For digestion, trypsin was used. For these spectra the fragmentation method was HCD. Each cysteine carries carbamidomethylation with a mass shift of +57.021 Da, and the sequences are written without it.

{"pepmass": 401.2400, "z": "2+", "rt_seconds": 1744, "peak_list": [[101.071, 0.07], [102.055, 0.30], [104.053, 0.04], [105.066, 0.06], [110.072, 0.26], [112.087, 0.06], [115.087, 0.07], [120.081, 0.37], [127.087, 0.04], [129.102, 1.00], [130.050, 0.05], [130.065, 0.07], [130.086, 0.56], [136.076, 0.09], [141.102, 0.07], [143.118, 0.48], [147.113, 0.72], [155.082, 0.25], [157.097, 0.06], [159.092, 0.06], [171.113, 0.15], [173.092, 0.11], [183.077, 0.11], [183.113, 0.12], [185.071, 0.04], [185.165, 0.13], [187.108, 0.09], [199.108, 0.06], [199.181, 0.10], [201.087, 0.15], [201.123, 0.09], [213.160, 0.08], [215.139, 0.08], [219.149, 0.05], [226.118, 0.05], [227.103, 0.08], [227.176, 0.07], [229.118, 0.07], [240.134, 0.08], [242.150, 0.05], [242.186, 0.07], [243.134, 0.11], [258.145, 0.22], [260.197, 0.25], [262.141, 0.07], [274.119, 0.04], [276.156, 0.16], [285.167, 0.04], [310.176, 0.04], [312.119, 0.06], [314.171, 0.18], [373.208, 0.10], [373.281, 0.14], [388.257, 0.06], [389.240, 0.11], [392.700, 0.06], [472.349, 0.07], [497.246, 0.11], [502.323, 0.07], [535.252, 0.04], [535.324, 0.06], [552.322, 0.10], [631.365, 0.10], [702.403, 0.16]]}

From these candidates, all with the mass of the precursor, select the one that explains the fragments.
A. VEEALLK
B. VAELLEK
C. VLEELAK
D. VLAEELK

VAELLEK, candidate B. Counting the matched b and y ions gives 5 for A, 7 for B, 3 for C and 5 for D.

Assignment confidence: 98%
Fragment ions: y1+ = 147.113; y2+ = 276.156; y3+ = 389.240; y4+ = 502.323; y5+ = 631.365; y6+ = 702.403; b2+ = 171.113; y1-H2O+ = 129.102; y1-NH3+ = 130.086; y2-H2O+ = 258.145; a2+ = 143.118; AEL internal = 314.171; imm E = 102.055